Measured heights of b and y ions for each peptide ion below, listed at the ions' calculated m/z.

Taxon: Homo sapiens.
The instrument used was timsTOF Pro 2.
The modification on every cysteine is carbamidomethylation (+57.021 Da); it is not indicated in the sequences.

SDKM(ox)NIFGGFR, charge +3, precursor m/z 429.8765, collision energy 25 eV
	331.161:52% (b3)
	379.209:16% (y3)
	436.230:52% (y4)
	583.299:77% (y5)
	592.240:100% (b5)

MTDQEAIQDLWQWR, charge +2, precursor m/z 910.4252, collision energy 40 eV
	233.095:4% (b2)
	348.122:23% (b3)
	361.198:65% (y2)
	476.181:69% (b4)
	489.257:100% (y3)
	605.224:95% (b5)
	675.336:90% (y4)
	676.261:51% (b6)
	788.420:23% (y5)
	789.345:39% (b7)
	903.447:67% (y6)
	917.403:22% (b8)
	1031.506:98% (y7)
	1032.430:24% (b9)
	1144.590:65% (y8)
	1145.514:20% (b10)
	1215.627:46% (y9)
	1331.594:11% (b11)
	1344.670:34% (y10)
	1459.652:14% (b12)
	1472.728:7% (y11)
	1587.755:10% (y12)
	1645.732:4% (b13)
	1688.803:10% (y13)

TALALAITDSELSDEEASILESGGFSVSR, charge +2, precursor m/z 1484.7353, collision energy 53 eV
	262.151:100% (y2)
	361.219:13% (y3)
	541.334:14% (b6)
	652.341:13% (y6)
	709.363:39% (y7)
	925.437:31% (y9)
	1038.521:26% (y10)
	1309.675:32% (y13)

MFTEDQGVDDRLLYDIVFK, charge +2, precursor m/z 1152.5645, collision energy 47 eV
	294.181:100% (y2)
	380.164:22% (b3)
	393.250:25% (y3)
	506.334:74% (y4)
	784.424:22% (y6)
	809.313:52% (b7)
	1166.693:11% (y9)

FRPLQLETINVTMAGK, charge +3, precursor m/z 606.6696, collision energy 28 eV
	275.171:67% (y3)
	304.177:28% (b2)
	321.690:67% (b5 2+)
	401.230:12% (b3)
	406.212:24% (y4)
	442.753:100% (b7 2+)
	493.277:55% (b8 2+)
	507.260:35% (y5)
	514.314:13% (b4)
	549.819:86% (b9 2+)
	606.328:13% (y6)
	606.840:29% (b10 2+)
	642.372:68% (b5)
	656.375:12% (b11 2+)
	706.898:29% (b12 2+)
	720.371:31% (y7)
	755.456:52% (b6)
	833.455:79% (y8)
	884.499:66% (b7)
	934.503:58% (y9)
	985.547:40% (b8)
	1063.545:45% (y10)
	1176.629:24% (y11)

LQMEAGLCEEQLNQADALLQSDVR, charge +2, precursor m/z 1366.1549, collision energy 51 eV
	242.150:100% (b2)
	389.214:49% (y3)
	476.246:57% (y4)
	604.305:22% (y5)
	717.389:23% (y6)
	743.376:27% (b7)
	830.473:37% (y7)
	901.510:47% (y8)
	1016.537:24% (y9)
	1161.491:34% (b10)
	1215.633:30% (y11)
	1289.550:58% (b11)
	1329.676:11% (y12)
	1516.677:29% (b13)
	1644.736:25% (b14)

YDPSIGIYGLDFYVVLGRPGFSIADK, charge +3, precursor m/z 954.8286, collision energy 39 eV
	262.140:52% (y2)
	279.098:39% (b2)
	333.177:12% (y3)
	463.182:27% (b4)
	533.293:34% (y5)
	576.266:33% (b5)
	633.288:35% (b6)
	746.372:52% (b7)
	892.473:80% (y16 2+)
	909.435:29% (b8)
	966.457:37% (b9)
	977.525:71% (y18 2+)
	1047.558:13% (y10)
	1059.057:27% (y19 2+)
	1115.599:43% (y20 2+)
	1144.110:100% (y21 2+)
	1160.642:33% (y11)
	1200.652:35% (y22 2+)
	1244.168:13% (y23 2+)
	1259.711:48% (y12)
	1292.694:13% (y24 2+)
	1358.779:77% (y13)

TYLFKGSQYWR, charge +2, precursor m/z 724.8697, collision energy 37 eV
	265.118:13% (b2)
	361.198:59% (y2)
	378.202:24% (b3)
	739.352:12% (y5)
	796.374:100% (y6)
	924.469:38% (y7)
	925.478:63% (b8)
	1071.537:54% (y8)
	1184.621:44% (y9)

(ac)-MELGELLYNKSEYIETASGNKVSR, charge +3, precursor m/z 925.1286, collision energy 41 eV
	262.151:45% (y2)
	303.101:50% (b2)
	374.209:44% (y7 2+)
	416.185:13% (b3)
	460.251:68% (y9 2+)
	473.206:100% (b4)
	524.773:40% (y10 2+)
	602.249:30% (b5)
	603.357:21% (y5)
	617.313:10% (b10 2+)
	660.379:33% (y6)
	715.333:74% (b6)
	747.411:38% (y7)
	818.448:76% (y8)
	828.417:47% (b7)
	891.953:23% (y16 2+)
	919.496:48% (y9)
	927.945:23% (b15 2+)
	973.484:59% (y17 2+)
	1030.026:40% (y18 2+)
	1048.538:10% (y10)
	1086.568:53% (y19 2+)
	1151.090:39% (y20 2+)
	1161.622:30% (y11)
	1179.600:10% (y21 2+)
	1233.618:73% (b10)
	1236.142:67% (y22 2+)
	1449.693:10% (b12)
	1612.756:29% (b13)

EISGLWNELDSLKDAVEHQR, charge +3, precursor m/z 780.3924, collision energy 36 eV
	243.134:95% (b2)
	303.178:51% (y2)
	330.166:32% (b3)
	387.187:62% (b4)
	427.709:72% (y7 2+)
	440.236:30% (y3)
	491.757:46% (y8 2+)
	500.271:26% (b5)
	548.299:49% (y9 2+)
	569.279:32% (y4)
	591.815:32% (y10 2+)
	649.328:53% (y11 2+)
	668.347:47% (y5)
	686.351:31% (b6)
	705.870:12% (y12 2+)
	739.385:11% (y6)
	770.392:35% (y13 2+)
	827.413:35% (y14 2+)
	854.411:22% (y7)
	920.453:100% (y15 2+)
	929.436:22% (b8)
	976.995:49% (y16 2+)
	982.506:26% (y8)
	1005.506:54% (y17 2+)
	1049.022:41% (y18 2+)
	1095.591:22% (y9)
	1105.564:55% (y19 2+)
	1297.650:11% (y11)
	1410.734:12% (y12)
	1539.776:12% (y13)

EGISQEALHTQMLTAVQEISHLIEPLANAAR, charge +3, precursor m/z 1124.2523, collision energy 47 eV
	300.155:47% (b3)
	715.326:31% (b7)
	828.410:100% (b8)
	841.453:15% (y8)
	916.505:46% (y17 2+)
	954.537:37% (y9)
	1067.621:32% (y10)
	1089.091:66% (y20 2+)
	1152.568:56% (b21 2+)
	1194.575:37% (b11)
	1204.680:15% (y11)
	1209.110:15% (b22 2+)
	1265.652:31% (b23 2+)
	1328.716:78% (y24 2+)
	1330.173:31% (b24 2+)
	1364.234:18% (y25 2+)